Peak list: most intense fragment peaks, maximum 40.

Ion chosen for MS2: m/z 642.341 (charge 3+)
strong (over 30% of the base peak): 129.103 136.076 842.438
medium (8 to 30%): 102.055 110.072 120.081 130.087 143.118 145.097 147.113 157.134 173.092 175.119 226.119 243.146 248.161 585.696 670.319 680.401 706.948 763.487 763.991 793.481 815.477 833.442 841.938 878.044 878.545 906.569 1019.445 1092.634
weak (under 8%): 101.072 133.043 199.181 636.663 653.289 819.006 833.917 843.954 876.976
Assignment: KNPDSQYGELIEKYIK
Est. probability: 90%
Chemical formula: C87H137N21O28 | Theoretical neutral mass: 1923.9942 Da | Bonds covered: 7 of 15 | From protein: UMP-CMP kinase (CMPK1, P30085) | Observed mass: 1924.001 Da | Order taken from the database: K1-N2, P3-Q6, G8-E9, E12-I15
Labelled peaks: 147.113: y1, 680.401: y5, 793.481: y6, 906.569: y7, 1092.634: y9, 841.938: y14²⁺, 243.146: b2, 670.319: b6, 1019.445: b9, 129.103: y1-H2O, 130.087: y1-NH3, 226.119: b2-NH3, 653.289: b6-NH3, 636.663: precursor-NH3³⁺, 101.072: imm. Q, 102.055: imm. E, 136.076: imm. Y, 842.438: y14²⁺ 13C

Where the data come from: The biological source of the sample is Homo sapiens. The proteins were cleaved with trypsin. These are HCD spectra.